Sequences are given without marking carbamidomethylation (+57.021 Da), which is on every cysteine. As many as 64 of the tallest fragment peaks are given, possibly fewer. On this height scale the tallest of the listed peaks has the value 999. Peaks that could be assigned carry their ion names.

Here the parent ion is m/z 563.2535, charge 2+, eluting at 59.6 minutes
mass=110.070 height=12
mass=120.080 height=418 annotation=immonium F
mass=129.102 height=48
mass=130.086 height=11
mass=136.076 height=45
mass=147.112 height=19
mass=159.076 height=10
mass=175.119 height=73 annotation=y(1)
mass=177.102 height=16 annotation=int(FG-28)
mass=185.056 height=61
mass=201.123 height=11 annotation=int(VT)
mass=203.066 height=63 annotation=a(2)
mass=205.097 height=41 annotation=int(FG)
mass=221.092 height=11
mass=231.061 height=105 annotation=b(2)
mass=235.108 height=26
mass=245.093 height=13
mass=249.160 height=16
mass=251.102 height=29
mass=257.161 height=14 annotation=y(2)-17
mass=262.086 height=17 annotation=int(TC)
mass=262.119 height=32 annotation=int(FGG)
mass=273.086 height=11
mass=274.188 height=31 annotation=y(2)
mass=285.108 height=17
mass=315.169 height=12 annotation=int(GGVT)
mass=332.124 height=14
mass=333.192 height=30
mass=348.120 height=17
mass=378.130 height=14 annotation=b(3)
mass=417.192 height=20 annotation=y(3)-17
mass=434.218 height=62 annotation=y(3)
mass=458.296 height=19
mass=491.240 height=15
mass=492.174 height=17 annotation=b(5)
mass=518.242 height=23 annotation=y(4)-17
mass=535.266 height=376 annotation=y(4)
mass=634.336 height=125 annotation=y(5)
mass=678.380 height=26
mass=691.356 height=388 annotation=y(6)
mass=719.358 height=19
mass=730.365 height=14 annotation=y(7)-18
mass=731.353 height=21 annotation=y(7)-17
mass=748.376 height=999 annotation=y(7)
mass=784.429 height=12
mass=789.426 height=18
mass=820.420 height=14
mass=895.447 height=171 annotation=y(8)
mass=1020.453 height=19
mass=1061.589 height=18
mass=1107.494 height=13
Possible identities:
#1 DDFGGVTCVR | 0.99
Modified residues: only the fixed ones
Calculated mass: 1124.4921 Da
Explained intensity: 84%
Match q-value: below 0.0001

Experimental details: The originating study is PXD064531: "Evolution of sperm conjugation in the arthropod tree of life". Experimental condition: organism: Cuerna striata; material: spermatostyles (pooled from several males); extract: SDS-PAGE gel slice, in-gel tryptic digest; fraction: gel slice 2. The peptides come from proteins digested with trypsin. Recorded on Orbitrap Fusion Lumos.